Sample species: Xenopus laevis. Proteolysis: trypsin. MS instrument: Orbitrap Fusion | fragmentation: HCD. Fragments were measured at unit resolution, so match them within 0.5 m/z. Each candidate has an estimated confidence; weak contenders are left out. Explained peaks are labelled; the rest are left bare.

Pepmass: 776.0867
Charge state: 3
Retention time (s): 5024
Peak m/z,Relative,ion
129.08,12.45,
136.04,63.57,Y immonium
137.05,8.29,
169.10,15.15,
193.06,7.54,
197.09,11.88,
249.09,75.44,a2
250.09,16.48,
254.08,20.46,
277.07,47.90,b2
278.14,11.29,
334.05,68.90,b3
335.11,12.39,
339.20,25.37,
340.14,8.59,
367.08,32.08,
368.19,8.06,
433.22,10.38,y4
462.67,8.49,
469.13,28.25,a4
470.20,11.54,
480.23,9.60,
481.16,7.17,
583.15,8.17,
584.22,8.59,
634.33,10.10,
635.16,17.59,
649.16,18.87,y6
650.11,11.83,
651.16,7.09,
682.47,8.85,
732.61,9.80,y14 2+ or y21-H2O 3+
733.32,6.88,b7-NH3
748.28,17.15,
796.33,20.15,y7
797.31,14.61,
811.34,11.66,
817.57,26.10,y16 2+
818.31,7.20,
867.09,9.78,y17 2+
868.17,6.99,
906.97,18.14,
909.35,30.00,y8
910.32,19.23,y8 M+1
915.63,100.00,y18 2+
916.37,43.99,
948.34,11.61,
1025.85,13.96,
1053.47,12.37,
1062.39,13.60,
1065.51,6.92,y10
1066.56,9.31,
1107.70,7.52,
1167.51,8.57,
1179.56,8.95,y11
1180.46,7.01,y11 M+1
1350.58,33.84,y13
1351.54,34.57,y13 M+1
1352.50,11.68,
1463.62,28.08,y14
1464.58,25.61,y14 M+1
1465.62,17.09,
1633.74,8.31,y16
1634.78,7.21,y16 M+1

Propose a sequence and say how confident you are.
{"IYGYPVGIIGNNGVLFSESAKK": "secure"}